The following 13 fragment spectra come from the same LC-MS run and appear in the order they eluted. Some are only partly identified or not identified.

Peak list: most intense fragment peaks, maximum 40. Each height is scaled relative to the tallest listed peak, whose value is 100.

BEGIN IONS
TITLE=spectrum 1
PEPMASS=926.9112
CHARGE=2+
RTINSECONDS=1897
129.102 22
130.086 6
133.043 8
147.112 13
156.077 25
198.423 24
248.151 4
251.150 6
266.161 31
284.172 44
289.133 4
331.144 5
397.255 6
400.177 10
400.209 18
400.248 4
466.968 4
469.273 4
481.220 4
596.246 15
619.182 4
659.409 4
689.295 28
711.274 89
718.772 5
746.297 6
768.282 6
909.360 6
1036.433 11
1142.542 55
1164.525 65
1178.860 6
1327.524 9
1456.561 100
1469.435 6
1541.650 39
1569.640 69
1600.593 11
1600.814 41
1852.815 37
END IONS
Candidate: IGC[Carbamidomethyl]KDDPENFEEIHK with a sodium ion in place of a proton (+21.982 Da) (unlocalised) - strong, 90%
Peak annotations: 1456.56 = b12, 711.27 = b6, 1569.64 = b13, 1142.54 = y9, 284.17 = y2, 1541.65 = a13, 1852.82 = prec, 266.16 = y2-H2O, 129.10 = y1-H2O, 596.25 = b5, 147.11 = y1, 1327.52 = b11, 133.04 = C(cam) immonium, 130.09 = y1-NH3, 397.26 = y3, 251.15 = int. IH, 746.30 = int. PENFEE, 331.14 = b3, 289.13 = int. C[Carbamidomethyl]K

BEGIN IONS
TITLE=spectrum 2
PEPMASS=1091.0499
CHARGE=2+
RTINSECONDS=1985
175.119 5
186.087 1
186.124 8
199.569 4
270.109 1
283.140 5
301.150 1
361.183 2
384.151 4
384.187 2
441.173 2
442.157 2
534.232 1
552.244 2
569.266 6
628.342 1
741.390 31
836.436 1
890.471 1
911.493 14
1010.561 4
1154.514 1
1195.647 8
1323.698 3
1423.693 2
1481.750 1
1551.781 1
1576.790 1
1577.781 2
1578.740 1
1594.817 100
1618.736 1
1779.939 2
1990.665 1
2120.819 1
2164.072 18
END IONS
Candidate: QGTDGKP[Oxidation]GTQGQVGLP[Oxidation]GPIGER - moderate, 75%; else something else - very weak, 25%
Peak annotations: 1594.82 = y16, 741.39 = y7, 911.49 = y9, 186.12 = int. GK, 1195.65 = y12, 569.27 = b6-H2O, 175.12 = y1, 1010.56 = y10, 384.15 = b4-H2O, 1323.70 = y13, 1779.94 = y18, 442.16 = b5-NH3, 1423.69 = b15-NH3, 1577.78 = y16-NH3, 361.18 = y3, 441.17 = b5-H2O, 1154.51 = b12-NH3, 301.15 = int. DGK, 1576.79 = y16-H2O, 186.09 = b2, 628.34 = y6, 890.47 = y18(2+), 270.11 = b3-NH3

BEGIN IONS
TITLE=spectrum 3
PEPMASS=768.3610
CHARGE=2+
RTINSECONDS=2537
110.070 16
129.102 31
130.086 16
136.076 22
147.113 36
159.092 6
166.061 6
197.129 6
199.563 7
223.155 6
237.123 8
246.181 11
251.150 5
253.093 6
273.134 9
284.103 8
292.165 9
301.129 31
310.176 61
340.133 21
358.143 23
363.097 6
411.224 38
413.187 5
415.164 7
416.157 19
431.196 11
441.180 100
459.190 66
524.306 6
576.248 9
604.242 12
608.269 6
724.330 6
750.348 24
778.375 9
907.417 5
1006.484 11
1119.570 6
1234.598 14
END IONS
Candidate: YHDIVEGIC[Carbamidomethyl]SDVK isolated at M+1 - strong, 90%
Intensity explained: 35%; Species: Schistosoma mansoni
Peak annotations: 147.11 = y1, 129.10 = y1-H2O, 301.13 = b2, 136.08 = Y immonium, 416.16 = b3, 130.09 = y1-NH3, 110.07 = H immonium, 1234.60 = y11, 246.18 = y2, 1006.48 = y9, 778.38 = y7, 273.13 = a2, 363.10 = int. C[Carbamidomethyl]SD, 608.27 = y5, 1119.57 = y10, 907.42 = y8

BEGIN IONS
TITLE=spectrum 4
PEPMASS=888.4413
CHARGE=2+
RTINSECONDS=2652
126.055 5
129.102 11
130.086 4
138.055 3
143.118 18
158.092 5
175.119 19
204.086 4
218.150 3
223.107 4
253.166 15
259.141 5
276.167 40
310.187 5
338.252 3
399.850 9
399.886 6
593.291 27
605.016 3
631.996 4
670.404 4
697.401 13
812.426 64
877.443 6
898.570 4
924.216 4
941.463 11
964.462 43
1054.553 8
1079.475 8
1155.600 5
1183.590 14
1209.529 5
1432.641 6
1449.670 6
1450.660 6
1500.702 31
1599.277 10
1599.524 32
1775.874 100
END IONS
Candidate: [Carbamidomethyl]-IRQLEDELESTETR - moderate, 70%; else something else - very weak, 30%
Peak annotations: 1775.87 = prec, 812.43 = b6, 964.46 = y8, 276.17 = y2, 1500.70 = b12, 593.29 = y5, 175.12 = y1, 143.12 = a1, 1183.59 = b9, 697.40 = b5, 941.46 = b7, 1079.48 = y9, 1054.55 = b8, 1432.64 = y12-NH3, 1449.67 = y12, 310.19 = b2-NH3, 158.09 = y1-NH3, 1155.60 = a9, 259.14 = y2-NH3

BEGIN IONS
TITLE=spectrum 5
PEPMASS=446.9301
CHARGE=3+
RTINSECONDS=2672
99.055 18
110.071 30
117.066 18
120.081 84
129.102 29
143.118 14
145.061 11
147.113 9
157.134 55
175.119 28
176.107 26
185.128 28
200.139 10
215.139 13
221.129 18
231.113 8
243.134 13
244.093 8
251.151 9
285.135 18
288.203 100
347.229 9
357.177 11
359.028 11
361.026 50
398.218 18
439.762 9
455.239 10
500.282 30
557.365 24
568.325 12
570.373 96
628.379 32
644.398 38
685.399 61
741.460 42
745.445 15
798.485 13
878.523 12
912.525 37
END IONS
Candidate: LALENIN[Deamidated]GPLKR - very strong, 98%
Error: +1.3 ppm; Intensity explained: 32%
Peak annotations: 570.37 = y5, 685.40 = y6, 157.13 = a2, 912.53 = y8, 175.12 = y1, 185.13 = b2, 798.49 = y7, 357.18 = int. LEN, 200.14 = y3-NH3(2+)

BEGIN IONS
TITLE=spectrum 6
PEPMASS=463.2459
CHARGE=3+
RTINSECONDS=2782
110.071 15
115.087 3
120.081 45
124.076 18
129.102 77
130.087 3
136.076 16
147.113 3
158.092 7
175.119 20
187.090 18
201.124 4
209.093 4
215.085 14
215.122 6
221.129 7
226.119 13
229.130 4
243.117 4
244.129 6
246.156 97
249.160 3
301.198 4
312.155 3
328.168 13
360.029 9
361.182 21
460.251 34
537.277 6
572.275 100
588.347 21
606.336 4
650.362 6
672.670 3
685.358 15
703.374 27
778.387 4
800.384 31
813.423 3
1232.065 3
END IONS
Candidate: M[Oxidation]LLTD[Dehydrated]IDKVDAR - weak, 50%; else M[Oxidation]LLTDID[Dehydrated]KVDAR - very weak, 30%; else something else - very weak, 20%
Same sequence; the site is what is uncertain.
Species: Schistosoma mansoni
Peak annotations, assuming the first: 572.28 = b5, 246.16 = y2, 460.25 = y4, 800.38 = b7, 703.37 = y6, 361.18 = y3, 588.35 = y5, 175.12 = y1, 685.36 = b6, 158.09 = y1-NH3, 244.13 = int. DK, 229.13 = y2-NH3, 243.12 = b2-H2O, 312.16 = int. LTD[Dehydrated]

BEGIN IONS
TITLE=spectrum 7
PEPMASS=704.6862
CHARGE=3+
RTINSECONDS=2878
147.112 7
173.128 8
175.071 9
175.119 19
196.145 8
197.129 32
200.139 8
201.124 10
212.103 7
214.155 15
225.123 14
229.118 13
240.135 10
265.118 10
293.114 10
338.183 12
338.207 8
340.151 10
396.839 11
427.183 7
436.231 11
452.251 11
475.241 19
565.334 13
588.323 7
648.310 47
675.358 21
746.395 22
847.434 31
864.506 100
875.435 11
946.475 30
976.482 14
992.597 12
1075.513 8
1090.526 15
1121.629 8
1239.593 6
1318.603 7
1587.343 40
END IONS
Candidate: QLLN[Deamidated]LPNNNNETASLHYR - very weak, 30%; else Q[Deamidated]LLNLPNNNNETASLHYR - very weak, 25%; else QLLNLPN[Deamidated]NNNETASLHYR - very weak, 20%; else something else - very weak, 25%
Peak annotations, assuming the first: 847.43 = y7, 746.40 = y6, 675.36 = y5, 475.24 = y3, 175.12 = y1, 1090.53 = y9, 214.16 = a2, 976.48 = y8, 225.12 = b2-NH3, 565.33 = b5-H2O, 338.18 = y2, 452.25 = b4-H2O, 338.21 = b3-NH3, 588.32 = y4, 1318.60 = y11

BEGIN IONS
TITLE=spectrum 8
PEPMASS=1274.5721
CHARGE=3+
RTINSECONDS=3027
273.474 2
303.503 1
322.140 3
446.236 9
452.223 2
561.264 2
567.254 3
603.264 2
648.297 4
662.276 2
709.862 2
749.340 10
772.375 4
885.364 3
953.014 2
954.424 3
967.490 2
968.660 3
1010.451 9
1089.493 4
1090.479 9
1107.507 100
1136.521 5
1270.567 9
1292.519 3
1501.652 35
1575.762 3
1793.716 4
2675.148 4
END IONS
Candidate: FDTKPETNTTSQTSAYNSYALGSSYPGGFTSN[Deamidated]GNQK - weak, 60%; else something else - weak, 40%
Peak annotations: 1107.51 = y11, 1501.65 = y15, 749.34 = y7, 1090.48 = y11-NH3, 1270.57 = y12, 446.24 = y4, 1010.45 = y10, 648.30 = y6, 1089.49 = y11-H2O, 322.14 = int. SAY, 561.26 = y5, 603.26 = b11-NH3(2+)

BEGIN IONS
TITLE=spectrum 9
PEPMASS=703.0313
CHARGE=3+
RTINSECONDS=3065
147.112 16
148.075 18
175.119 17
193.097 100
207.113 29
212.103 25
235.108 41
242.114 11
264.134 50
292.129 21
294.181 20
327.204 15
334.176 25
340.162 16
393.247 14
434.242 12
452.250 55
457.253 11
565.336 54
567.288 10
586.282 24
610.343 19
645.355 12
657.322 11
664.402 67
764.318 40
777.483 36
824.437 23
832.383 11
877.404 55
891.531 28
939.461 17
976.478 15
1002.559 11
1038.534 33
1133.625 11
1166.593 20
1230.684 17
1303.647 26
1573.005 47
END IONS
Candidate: [Carbamidomethyl]-YANKDDLPNQNIVIGTFK - moderate, 65%; else something else - very weak, 35%
Peak annotations: 193.10 = a1, 664.40 = y6, 452.25 = y4, 877.40 = b7, 565.34 = y5, 264.13 = a2, 764.32 = b6, 777.48 = y7, 891.53 = y8, 212.10 = int. PN, 292.13 = b2, 294.18 = y2, 1230.68 = y11, 340.16 = int. PNQ, 147.11 = y1, 327.20 = int. NIV, 434.24 = y4-H2O, 1002.56 = y9-NH3, 1133.63 = y10, 567.29 = int. PNQNI

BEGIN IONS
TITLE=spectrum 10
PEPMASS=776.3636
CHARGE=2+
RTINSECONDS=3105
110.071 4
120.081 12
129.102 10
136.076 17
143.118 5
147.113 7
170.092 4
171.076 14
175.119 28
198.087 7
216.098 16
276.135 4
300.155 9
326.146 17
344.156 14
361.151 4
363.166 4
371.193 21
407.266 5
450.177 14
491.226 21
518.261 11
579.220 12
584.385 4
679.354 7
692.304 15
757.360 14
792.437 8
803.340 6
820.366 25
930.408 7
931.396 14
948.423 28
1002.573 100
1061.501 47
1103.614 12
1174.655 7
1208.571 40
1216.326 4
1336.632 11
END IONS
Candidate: [Carbamidomethyl]-ASQFLQQLEC[Carbamidomethyl]DR - moderate, 75%; else something else - very weak, 25%
Peak annotations: 1061.50 = y8, 1208.57 = y9, 175.12 = y1, 948.42 = y7, 820.37 = y6, 371.19 = int. QLE, 491.23 = b4, 326.15 = b3-H2O, 216.10 = b2, 692.30 = y5, 344.16 = b3, 450.18 = y3, 931.40 = y7-NH3, 120.08 = F immonium, 579.22 = y4, 1336.63 = y10, 198.09 = b2-H2O, 930.41 = y7-H2O, 803.34 = y6-NH3, 363.17 = int. SQF, 276.14 = int. QF

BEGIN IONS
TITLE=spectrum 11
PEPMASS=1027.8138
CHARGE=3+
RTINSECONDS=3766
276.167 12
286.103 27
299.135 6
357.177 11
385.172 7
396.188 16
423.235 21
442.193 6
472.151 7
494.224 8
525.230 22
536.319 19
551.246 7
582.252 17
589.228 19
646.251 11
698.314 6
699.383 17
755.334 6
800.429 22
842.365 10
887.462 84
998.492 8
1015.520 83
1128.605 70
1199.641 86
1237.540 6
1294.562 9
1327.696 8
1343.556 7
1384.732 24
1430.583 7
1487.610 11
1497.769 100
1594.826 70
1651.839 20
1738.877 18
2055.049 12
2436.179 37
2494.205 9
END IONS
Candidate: GM[Oxidation]P[Oxidation]GDVGPP[Oxidation]GPEGFSGPP[Oxidation]GQALQSTYLFTR - weak, 60%; else something else - weak, 40%
Peak annotations: 1497.77 = y13, 1199.64 = y10, 887.46 = y7, 1015.52 = y8, 1128.61 = y9, 1594.83 = y14, 2436.18 = y23, 286.10 = int. P[Oxidation]GD, 1384.73 = y12, 800.43 = y6, 525.23 = b6-CH4SO, 423.24 = y3, 1651.84 = y15, 589.23 = b6, 536.32 = y4, 1738.88 = y16, 699.38 = y5, 582.25 = b7-CH4SO, 396.19 = int. PP[Oxidation]GQ, 276.17 = y2, 646.25 = b7, 1487.61 = b16, 1327.70 = y11, 998.49 = y8-NH3, 494.22 = int. PP[Oxidation]GPE, 551.25 = int. PP[Oxidation]GPEG, 1430.58 = b15, 1343.56 = b14, 385.17 = int. P[Oxidation]GDV, 472.15 = b5-H2O, 442.19 = int. P[Oxidation]GDVG, 299.14 = int. P[Oxidation]GQ

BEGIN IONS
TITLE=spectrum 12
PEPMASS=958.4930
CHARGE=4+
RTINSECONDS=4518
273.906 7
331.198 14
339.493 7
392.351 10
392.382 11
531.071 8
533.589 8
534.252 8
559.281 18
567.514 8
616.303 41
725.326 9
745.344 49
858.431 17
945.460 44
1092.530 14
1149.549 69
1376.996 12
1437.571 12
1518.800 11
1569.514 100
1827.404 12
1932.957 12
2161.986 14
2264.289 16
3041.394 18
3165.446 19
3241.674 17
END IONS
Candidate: AFGPGLVGGVVNKPAVFVVETN[Deamidated]GETGALGFSIEGPSEAR - weak, 50%; else AFGPGLVGGVVN[Deamidated]KPAVFVVETNGETGALGFSIEGPSEAR - very weak, 10%; else something else - weak, 40%
Peak annotations, assuming the first: 1149.55 = y11, 745.34 = y7, 945.46 = y9, 616.30 = y6, 559.28 = y5, 858.43 = y8, 1092.53 = y10

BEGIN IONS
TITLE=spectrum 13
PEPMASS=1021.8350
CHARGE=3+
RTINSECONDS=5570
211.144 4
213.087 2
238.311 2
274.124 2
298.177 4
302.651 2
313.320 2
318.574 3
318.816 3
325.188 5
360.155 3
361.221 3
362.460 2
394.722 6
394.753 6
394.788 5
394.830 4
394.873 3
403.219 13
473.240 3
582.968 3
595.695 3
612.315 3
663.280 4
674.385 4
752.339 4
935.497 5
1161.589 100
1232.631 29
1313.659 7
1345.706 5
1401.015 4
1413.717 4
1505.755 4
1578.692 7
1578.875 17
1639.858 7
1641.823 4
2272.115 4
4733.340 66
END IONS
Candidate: SMEYGLLQP[Oxidation]DFIFC[Carbamidomethyl]LAPENFAEISVR isolated at M+1 - moderate, 80%; else SM[Oxidation]EYGLLQPDFIFC[Carbamidomethyl]LAPENFAEISVR isolated at M+1 - very weak, 10%
Same sequence; the site is what is uncertain.
Species: Schistosoma mansoni
Peak annotations, assuming the first: 1161.59 = y10, 1232.63 = y11, 935.50 = y8, 1345.71 = y12, 663.28 = b6-H2O, 674.39 = y6, 1505.76 = y13, 361.22 = y3, 274.12 = int. C[Carbamidomethyl]L

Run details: The origin of the sample is Schistosoma mansoni. The proteins were cleaved with trypsin.